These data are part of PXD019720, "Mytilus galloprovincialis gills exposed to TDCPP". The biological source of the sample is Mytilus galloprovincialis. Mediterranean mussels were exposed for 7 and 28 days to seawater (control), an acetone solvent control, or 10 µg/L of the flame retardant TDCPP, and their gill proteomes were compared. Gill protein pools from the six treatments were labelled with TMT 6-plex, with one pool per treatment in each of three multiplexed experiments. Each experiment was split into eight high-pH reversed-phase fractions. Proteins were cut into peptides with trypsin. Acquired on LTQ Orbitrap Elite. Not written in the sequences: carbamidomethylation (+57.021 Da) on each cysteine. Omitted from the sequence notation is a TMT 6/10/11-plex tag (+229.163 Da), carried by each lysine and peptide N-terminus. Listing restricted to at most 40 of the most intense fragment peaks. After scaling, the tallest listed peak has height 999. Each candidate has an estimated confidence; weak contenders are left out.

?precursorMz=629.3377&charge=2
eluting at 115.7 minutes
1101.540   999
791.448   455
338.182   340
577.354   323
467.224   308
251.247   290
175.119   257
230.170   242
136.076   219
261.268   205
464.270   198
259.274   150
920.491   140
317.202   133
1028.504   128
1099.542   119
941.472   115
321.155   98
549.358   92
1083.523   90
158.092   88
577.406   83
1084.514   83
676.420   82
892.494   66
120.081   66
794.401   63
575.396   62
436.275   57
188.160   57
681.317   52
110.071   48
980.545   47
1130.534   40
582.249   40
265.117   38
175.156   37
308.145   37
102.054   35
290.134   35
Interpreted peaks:
  175.119 y1
  338.182 y2
  467.224 y3
  582.249 y4
  681.317 y5
  794.401 y6
  941.472 y7
  317.202 b1
  464.270 b2
  577.354 b3
  676.420 b4
  791.448 b5
  920.491 b6
  158.092 y1-NH3
  321.155 y2-NH3
  436.275 a2
  549.358 a3
  892.494 a6
  102.054 Imm-E
  120.081 Imm-F
  136.076 Imm-Y
  230.170 tag ion
Peptide matches:
1. SFIVDEYR (prob. 0.99)
Mods: only the fixed ones
Formula: C55[13C]4H89N12[15N]O17
Monoisotopic mass: 1256.6604 Da
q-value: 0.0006
Stretches of unproven order: none